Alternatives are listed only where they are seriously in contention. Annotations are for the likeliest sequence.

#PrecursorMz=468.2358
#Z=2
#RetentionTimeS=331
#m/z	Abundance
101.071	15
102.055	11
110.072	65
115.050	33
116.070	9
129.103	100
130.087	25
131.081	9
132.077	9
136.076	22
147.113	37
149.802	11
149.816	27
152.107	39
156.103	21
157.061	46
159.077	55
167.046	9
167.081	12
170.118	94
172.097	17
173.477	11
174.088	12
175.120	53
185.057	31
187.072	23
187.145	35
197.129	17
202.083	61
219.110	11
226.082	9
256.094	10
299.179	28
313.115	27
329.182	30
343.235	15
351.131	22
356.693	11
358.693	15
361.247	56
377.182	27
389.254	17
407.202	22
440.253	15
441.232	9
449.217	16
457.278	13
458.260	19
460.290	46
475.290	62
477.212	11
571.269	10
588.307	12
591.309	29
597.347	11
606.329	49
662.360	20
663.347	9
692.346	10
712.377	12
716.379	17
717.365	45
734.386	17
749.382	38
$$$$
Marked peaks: 101.07 (Imm-Q) | 129.10 (y1-H2O) | 130.09 (y1-NH3) | 147.11 (y1) | 174.09 (a2) | 185.06 (b2-NH3) | 202.08 (b2) | 313.12 (b3-NH3) | 343.24 (y2-H2O) | 361.25 (y2) | 457.28 (y3-H2O) | 458.26 (y3-NH3) | 475.29 (y3) | 606.33 (y4) | 717.37 (y5-NH3) | 734.39 (y5)
Shortlist:
- SNQMNK[hydroxyisobutyryl]K, 0.90
Monoisotopic mass: 934.4542 Da | Explained intensity: 35% | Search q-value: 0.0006 | From protein: Dynamin-1 (Dnm1, P39053)

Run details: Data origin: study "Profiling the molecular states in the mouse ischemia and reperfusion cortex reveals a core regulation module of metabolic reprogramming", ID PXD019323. The sample is from Mus musculus. Digestion of the proteins employed trypsin. These are HCD spectra acquired on Q Exactive Plus.